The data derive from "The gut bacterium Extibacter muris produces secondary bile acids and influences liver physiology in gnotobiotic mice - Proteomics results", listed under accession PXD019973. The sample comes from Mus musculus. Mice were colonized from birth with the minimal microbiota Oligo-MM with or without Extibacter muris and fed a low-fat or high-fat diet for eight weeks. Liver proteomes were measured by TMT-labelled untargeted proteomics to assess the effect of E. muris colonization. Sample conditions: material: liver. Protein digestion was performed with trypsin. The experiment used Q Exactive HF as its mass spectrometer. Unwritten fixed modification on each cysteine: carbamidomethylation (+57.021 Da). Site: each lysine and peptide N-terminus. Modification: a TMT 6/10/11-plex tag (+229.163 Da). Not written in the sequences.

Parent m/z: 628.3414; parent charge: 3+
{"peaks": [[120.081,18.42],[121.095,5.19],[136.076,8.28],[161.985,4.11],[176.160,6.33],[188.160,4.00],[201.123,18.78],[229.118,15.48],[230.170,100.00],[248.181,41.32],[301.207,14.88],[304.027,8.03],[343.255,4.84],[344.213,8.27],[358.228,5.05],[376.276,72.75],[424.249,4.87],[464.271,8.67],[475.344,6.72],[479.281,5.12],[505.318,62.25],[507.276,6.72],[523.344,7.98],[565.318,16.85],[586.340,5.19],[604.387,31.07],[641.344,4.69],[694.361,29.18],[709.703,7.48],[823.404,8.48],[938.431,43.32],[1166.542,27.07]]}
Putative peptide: AYTEEDLDLVEK, probability 99%
Modifications: only the fixed ones
Calculated mass: 1881.9977 Da
Precursor error: +2.5 ppm
Matched intensity: 75%
Bond coverage: 10 of 11
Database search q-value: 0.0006
Interpreted peaks: 376.28 -> y1 | 505.32 -> y2 | 604.39 -> y3 | 301.21 -> b1 | 464.27 -> b2 | 565.32 -> b3 | 694.36 -> b4 | 823.40 -> b5 | 938.43 -> b6 | 1166.54 -> b8 | 201.12 -> int(DL-CO) | 229.12 -> int(DL) | 136.08 -> imm. Y | 230.17 -> whole tag